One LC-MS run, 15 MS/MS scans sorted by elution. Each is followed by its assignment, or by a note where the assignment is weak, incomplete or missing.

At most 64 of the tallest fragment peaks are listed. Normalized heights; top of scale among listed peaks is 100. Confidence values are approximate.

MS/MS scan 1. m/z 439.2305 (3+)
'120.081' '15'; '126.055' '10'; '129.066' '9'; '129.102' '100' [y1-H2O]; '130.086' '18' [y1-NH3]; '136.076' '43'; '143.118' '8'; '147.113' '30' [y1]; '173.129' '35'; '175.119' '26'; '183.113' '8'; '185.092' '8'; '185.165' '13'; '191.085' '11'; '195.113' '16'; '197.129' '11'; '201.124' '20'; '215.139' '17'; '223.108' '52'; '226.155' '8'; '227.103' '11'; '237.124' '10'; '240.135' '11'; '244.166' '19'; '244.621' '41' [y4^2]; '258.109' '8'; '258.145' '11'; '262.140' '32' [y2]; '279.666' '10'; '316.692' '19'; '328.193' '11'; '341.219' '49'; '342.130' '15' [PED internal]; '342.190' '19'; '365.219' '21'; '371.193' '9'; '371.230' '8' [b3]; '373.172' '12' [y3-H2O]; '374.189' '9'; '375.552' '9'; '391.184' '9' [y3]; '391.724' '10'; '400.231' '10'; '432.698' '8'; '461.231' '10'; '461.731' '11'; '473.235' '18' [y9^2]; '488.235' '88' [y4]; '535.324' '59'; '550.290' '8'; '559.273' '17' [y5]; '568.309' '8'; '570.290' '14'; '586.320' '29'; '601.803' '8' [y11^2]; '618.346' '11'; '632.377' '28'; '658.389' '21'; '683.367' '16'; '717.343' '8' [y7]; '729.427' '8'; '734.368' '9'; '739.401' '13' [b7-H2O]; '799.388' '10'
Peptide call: LKELN[Deamidated]GTAPEDK
How sure: 95%

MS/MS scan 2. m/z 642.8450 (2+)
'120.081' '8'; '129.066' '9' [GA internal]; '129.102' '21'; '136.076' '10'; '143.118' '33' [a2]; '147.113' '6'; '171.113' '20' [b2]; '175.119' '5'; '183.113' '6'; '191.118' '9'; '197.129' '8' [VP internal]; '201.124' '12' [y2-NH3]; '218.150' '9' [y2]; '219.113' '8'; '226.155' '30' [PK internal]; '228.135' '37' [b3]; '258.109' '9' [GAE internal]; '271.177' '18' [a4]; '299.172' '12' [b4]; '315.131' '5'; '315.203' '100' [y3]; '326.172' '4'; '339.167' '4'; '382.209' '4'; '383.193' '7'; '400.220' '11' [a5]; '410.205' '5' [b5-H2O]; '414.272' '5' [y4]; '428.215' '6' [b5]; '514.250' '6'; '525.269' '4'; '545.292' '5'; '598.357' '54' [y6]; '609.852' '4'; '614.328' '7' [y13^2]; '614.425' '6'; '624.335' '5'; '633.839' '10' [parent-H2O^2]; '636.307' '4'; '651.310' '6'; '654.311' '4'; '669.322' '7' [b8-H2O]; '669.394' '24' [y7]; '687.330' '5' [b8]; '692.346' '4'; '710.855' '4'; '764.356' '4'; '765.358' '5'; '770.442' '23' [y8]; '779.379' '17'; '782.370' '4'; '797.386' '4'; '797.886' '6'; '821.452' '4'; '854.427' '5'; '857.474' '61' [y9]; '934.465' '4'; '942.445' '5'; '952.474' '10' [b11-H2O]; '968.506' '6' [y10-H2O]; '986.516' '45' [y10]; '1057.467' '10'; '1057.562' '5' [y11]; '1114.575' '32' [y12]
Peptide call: GLGAESTAPSVPKA
How sure: 99%

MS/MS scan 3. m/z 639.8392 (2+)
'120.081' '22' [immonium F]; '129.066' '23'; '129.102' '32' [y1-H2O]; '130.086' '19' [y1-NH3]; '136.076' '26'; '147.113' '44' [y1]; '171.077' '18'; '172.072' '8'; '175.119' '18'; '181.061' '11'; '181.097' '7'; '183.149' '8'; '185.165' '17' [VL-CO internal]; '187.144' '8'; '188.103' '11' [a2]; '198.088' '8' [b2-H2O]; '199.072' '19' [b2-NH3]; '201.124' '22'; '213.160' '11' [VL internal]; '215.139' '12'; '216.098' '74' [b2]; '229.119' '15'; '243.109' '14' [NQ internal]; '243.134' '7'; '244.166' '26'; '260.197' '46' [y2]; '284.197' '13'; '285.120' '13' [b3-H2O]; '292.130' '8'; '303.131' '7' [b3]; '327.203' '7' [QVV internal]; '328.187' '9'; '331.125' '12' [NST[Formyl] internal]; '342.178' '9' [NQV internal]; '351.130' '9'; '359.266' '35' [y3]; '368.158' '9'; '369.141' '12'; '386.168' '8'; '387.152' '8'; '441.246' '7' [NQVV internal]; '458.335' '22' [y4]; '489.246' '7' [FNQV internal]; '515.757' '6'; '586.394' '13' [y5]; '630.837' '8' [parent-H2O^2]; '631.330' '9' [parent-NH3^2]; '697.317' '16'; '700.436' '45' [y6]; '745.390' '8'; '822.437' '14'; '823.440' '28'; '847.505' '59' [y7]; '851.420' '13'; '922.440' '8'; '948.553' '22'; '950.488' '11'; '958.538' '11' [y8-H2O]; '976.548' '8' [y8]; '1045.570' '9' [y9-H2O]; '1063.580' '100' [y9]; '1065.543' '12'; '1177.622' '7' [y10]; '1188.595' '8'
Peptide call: TNST[Formyl]FNQVVLK
How sure: 85%
Alternatives: TNS[Formyl]TFNQVVLK [5%]

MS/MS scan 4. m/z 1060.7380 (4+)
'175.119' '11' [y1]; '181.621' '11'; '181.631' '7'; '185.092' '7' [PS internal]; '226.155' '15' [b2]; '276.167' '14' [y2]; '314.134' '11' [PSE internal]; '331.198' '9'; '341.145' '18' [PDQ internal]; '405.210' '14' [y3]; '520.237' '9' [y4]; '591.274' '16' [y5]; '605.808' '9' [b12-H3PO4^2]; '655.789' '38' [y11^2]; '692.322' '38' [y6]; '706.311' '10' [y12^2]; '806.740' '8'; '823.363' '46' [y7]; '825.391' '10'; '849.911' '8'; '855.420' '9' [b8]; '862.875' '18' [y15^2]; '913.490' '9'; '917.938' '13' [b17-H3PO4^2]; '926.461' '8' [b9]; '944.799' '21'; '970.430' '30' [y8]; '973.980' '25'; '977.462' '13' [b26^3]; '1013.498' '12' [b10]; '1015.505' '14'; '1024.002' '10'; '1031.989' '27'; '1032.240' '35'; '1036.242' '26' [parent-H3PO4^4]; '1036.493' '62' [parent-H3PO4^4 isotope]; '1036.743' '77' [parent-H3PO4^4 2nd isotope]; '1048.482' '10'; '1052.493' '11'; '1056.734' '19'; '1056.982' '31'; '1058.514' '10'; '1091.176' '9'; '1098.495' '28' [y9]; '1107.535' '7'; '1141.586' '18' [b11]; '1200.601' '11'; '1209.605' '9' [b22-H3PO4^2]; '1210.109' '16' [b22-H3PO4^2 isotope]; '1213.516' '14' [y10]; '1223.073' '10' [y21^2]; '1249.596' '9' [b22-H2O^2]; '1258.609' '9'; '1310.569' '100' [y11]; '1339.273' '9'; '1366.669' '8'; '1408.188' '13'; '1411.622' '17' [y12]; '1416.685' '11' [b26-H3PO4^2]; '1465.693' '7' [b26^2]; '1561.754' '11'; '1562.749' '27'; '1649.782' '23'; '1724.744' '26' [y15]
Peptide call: KPSELNGEASKS[Phospho]QEMVHLVNKEPSETPDQFMTADETR
How sure: 90%

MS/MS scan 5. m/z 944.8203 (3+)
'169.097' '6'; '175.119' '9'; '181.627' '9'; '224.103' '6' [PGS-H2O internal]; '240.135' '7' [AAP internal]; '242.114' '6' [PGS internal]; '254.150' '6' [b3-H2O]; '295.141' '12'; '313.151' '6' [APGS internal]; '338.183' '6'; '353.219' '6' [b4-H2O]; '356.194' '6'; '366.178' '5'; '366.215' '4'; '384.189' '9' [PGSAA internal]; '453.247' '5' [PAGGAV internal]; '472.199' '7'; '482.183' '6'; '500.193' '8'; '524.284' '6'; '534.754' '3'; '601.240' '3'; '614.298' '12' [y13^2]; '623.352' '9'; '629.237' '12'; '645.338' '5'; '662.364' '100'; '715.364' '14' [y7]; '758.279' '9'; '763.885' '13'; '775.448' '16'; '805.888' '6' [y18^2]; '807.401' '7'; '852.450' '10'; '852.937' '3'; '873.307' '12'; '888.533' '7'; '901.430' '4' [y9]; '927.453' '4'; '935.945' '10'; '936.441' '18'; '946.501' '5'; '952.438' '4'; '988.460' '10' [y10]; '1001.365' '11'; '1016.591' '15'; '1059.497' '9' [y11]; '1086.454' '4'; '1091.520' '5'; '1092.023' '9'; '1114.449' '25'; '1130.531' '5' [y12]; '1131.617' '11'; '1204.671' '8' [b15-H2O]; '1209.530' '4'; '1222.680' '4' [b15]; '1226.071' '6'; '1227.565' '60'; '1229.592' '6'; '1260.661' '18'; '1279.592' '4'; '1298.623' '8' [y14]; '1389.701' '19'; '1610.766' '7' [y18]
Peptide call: LASVPAGGAVAVSAAPGSAAPAASS[Formyl]APAAAEEK
How sure: 35%

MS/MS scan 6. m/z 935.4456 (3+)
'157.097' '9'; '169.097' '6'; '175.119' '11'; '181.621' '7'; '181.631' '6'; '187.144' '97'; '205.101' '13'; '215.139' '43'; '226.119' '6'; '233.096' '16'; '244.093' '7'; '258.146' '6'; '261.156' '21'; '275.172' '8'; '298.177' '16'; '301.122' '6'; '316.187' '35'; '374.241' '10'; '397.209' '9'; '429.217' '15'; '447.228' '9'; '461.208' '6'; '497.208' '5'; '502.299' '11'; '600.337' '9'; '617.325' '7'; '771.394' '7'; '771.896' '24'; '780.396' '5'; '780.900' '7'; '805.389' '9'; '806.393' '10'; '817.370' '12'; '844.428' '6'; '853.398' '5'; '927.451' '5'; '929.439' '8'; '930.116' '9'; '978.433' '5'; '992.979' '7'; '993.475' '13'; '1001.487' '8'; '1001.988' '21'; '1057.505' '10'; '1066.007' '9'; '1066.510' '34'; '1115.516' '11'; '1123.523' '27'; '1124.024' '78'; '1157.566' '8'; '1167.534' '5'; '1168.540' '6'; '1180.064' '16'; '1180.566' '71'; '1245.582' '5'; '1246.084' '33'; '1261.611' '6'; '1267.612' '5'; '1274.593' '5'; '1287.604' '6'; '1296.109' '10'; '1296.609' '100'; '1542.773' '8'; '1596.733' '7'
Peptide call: no reliable match

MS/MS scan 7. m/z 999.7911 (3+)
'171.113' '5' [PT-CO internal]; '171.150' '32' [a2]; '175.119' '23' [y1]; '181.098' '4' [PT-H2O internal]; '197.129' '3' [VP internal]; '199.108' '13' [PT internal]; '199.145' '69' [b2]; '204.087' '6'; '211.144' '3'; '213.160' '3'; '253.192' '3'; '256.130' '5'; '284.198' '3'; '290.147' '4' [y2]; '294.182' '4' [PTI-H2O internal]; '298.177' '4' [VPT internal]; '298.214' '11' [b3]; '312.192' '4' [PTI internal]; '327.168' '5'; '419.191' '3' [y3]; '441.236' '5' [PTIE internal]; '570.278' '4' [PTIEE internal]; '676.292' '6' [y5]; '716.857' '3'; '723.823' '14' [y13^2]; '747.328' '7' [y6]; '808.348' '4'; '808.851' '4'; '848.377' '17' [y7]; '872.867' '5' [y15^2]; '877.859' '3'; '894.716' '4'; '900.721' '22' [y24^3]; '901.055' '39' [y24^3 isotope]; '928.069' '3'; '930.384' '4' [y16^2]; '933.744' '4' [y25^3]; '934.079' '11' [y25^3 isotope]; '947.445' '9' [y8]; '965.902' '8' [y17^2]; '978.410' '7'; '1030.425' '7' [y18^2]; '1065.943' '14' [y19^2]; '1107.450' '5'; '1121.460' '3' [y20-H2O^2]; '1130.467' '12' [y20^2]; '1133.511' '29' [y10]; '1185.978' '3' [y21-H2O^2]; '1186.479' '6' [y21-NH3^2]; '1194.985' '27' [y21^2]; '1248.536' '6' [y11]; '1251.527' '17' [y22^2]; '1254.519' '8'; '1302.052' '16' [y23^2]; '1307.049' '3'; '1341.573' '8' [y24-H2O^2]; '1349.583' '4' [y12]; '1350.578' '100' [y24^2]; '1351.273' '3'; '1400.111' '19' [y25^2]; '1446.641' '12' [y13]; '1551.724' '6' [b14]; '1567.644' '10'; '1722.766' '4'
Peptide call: VVVPTIEEAEADEFPTDGEVTAQEEDR and a sodium ion in place of a proton (+21.982 Da), position not fixed by the fragments
How sure: 90%

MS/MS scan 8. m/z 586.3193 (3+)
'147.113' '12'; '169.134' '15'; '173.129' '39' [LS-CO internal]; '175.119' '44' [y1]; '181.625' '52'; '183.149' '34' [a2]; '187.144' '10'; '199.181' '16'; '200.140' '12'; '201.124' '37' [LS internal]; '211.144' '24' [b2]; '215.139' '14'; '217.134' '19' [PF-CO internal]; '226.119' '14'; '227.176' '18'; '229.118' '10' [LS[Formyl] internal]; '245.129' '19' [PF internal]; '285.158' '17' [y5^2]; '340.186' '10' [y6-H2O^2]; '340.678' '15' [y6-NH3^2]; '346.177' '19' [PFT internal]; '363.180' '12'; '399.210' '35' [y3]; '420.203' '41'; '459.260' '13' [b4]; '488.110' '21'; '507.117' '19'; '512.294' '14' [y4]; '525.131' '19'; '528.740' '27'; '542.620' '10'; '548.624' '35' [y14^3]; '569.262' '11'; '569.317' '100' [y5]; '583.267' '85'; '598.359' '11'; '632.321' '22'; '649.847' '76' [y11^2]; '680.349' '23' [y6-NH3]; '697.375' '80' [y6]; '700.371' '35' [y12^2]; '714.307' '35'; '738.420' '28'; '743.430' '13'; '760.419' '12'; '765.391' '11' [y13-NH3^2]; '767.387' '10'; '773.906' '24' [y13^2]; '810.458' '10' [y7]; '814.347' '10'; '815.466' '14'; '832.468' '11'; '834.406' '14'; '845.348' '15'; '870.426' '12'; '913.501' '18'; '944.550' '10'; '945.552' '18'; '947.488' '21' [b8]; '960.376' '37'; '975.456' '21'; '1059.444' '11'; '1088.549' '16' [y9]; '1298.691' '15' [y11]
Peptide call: LPFTPLS[Formyl]YIQGLSHR
How sure: 85%

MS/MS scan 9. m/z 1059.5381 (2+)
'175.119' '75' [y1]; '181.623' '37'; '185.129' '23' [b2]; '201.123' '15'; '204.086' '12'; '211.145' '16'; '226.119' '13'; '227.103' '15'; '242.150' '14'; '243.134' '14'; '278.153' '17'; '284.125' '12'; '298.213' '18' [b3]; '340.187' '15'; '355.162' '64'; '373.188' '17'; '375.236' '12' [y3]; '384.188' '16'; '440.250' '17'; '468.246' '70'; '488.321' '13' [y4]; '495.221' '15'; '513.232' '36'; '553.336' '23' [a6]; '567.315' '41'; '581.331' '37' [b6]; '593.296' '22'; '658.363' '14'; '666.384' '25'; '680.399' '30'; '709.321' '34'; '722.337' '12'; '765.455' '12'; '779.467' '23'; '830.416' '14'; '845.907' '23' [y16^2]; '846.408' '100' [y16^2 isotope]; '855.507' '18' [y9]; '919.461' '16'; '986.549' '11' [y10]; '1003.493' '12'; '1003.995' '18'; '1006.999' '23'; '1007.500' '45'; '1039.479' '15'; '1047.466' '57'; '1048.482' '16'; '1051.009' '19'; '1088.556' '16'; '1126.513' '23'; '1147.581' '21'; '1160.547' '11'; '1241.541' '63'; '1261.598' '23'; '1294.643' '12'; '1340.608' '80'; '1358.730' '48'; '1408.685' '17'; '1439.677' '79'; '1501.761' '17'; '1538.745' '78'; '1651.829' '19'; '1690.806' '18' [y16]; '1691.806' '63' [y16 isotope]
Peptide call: LALEPGENFC[Carbamidomethyl]MGGPGVILSR isolated at M+1
How sure: 80%
Alternatives: LALEPGEN[Deamidated]FC[Carbamidomethyl]MGGPGVILSR [5%]

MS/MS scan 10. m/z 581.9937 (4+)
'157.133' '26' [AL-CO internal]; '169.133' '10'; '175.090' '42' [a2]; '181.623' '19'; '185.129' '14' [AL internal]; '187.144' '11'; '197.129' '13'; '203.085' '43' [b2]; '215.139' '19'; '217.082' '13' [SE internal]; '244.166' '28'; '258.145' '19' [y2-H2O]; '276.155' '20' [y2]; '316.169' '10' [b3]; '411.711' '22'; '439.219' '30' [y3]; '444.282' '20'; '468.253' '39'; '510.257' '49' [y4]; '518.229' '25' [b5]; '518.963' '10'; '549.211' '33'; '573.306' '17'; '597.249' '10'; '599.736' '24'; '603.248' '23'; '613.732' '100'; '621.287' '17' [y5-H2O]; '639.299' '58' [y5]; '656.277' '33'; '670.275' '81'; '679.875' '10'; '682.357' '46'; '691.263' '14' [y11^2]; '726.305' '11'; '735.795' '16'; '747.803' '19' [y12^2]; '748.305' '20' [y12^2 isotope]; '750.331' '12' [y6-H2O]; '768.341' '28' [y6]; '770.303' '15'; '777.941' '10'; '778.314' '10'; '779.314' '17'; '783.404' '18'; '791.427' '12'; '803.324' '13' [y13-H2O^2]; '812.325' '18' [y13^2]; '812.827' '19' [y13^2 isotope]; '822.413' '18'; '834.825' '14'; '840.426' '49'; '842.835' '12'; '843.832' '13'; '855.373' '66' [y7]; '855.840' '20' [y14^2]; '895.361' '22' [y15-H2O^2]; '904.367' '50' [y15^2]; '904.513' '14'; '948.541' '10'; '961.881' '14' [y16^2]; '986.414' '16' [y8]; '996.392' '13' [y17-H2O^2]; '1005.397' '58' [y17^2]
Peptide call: MALSDPSELDELMSEEAYEK plus a calcium ion in place of two protons (+37.947 Da), site not determined
How sure: 90%

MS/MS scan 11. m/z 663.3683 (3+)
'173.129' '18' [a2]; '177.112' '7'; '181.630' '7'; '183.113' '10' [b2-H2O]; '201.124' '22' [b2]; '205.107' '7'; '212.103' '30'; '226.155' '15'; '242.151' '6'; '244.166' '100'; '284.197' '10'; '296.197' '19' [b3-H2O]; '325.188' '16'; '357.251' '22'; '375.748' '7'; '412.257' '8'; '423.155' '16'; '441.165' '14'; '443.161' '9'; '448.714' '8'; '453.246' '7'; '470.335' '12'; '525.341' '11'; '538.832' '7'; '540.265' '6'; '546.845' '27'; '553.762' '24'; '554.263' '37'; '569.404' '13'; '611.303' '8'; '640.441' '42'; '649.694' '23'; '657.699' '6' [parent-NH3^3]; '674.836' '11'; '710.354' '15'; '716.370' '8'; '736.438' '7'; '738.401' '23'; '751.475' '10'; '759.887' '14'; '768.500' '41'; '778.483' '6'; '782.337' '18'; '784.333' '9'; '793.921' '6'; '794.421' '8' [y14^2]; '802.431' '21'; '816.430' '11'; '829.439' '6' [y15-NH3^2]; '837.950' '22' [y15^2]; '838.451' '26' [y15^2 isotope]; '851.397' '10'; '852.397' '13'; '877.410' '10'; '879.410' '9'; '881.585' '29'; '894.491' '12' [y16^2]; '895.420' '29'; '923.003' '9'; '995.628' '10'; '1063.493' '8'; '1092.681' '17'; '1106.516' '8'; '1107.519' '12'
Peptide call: LSLSTNC[Carbamidomethyl]IEKIANLNGLK
How sure: 30%
Alternatives: SLLRSLLSMLSDLQVYK with a sodium ion in place of a proton (+21.982 Da) (unlocalised) [20%]

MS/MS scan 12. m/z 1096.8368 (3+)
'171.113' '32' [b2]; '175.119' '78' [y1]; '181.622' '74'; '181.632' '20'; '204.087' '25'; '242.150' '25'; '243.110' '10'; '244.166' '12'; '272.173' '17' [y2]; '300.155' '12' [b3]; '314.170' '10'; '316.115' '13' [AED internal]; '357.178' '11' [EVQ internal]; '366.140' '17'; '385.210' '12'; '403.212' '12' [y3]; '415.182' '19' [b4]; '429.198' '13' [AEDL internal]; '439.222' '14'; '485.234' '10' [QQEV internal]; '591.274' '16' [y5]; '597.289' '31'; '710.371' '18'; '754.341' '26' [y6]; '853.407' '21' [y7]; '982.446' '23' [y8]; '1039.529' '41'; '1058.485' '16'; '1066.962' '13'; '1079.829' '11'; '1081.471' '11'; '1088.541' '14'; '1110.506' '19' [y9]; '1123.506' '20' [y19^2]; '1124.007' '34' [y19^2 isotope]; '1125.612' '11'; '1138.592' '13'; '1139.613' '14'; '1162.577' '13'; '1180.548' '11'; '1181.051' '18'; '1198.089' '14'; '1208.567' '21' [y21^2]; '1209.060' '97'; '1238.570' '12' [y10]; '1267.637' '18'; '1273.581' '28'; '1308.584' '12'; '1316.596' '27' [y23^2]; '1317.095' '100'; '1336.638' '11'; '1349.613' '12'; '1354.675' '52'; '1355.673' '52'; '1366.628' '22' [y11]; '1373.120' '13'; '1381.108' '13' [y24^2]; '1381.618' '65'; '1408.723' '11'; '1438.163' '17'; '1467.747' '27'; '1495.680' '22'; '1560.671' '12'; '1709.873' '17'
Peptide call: VAEDLESEGLMAEEVQAVQQQEVYGMMPR with a sodium ion in place of a proton (+21.982 Da) (unlocalised)
How sure: 90%

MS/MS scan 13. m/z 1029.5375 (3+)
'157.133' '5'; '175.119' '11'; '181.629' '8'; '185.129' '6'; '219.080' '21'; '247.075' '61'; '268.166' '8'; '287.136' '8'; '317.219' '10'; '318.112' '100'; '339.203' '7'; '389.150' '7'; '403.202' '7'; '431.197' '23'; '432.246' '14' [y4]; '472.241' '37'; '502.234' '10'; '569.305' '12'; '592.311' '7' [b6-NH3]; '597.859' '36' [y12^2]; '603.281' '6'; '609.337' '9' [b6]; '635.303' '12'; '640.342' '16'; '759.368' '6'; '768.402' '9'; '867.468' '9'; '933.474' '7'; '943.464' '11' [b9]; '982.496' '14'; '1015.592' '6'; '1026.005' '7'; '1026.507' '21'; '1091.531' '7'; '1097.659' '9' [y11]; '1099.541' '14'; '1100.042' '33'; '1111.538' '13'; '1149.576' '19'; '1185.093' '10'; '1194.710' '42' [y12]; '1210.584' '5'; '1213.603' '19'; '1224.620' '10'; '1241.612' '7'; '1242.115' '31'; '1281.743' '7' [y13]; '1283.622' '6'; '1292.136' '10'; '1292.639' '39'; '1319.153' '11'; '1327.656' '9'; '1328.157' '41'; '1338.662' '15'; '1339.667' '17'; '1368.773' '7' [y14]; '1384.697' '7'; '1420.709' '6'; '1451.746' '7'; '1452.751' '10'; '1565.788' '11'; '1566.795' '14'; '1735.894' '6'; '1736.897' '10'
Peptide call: QNPGLVYGNPYSGIQESSPPSLLAAIVADK isolated at M+1
How sure: 60%

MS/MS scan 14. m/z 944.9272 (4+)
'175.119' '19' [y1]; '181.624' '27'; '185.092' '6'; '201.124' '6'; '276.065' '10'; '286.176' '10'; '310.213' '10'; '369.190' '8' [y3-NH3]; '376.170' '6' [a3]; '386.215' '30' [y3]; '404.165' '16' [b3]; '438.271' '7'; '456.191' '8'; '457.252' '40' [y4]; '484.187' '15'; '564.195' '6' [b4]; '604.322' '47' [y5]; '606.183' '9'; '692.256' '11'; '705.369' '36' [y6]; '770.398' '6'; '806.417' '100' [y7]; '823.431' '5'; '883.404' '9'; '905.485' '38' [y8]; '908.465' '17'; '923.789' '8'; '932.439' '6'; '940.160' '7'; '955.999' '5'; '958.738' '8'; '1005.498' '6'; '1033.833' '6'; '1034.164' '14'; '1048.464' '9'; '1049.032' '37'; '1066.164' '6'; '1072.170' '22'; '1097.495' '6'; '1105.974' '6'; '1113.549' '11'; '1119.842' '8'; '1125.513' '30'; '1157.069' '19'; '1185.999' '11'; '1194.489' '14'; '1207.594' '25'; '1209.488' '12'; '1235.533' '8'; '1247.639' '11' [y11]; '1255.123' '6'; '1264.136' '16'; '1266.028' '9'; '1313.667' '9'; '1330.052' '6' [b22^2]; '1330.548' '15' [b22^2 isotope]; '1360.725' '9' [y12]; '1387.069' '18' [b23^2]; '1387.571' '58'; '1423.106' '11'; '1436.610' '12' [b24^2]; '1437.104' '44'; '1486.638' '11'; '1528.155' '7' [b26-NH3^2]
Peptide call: C[Pyro-carbamidomethyl]FIC[Carbamidomethyl]DSQDPYHEAFNPDSHLIENVVTTFAPNR
How sure: 40%

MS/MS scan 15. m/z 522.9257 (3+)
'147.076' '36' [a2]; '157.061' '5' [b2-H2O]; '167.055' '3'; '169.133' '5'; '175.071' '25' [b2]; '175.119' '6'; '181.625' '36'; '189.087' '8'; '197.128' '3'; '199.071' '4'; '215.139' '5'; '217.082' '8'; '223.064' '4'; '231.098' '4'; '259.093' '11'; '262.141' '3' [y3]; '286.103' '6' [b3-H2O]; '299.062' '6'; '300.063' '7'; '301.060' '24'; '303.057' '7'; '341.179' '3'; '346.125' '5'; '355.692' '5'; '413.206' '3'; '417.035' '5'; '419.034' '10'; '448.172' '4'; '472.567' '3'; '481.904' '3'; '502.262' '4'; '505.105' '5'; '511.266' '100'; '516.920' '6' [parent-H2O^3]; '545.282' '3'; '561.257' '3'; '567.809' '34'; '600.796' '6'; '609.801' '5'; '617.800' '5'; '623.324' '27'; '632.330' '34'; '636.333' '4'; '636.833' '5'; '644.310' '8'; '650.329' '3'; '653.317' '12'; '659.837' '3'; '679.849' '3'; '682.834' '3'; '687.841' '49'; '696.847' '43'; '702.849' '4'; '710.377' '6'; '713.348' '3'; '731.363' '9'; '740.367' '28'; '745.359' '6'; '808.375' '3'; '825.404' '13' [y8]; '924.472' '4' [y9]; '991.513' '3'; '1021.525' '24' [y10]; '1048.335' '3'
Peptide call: SSEELPVDIILASVG with a calcium ion in place of two protons (+37.947 Da); the site is not settled
How sure: 40%

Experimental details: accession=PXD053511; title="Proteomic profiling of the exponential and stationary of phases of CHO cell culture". The sample was sourced from Cricetulus griseus. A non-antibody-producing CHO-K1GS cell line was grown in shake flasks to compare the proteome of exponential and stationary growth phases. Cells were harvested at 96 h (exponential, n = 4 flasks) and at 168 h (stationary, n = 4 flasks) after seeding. Conditions of this sample: strain: CHO-K1GS (non-antibody producing); material: cell pellet; medium: CD FortiCHO with 4 mM L-glutamine; treatment: cycloheximide before harvest; dose: 100 µg/ml for 5 min; time: 96 h (exponential phase). The protease here was trypsin. Precursors were fragmented using HCD; instrument: Orbitrap Eclipse.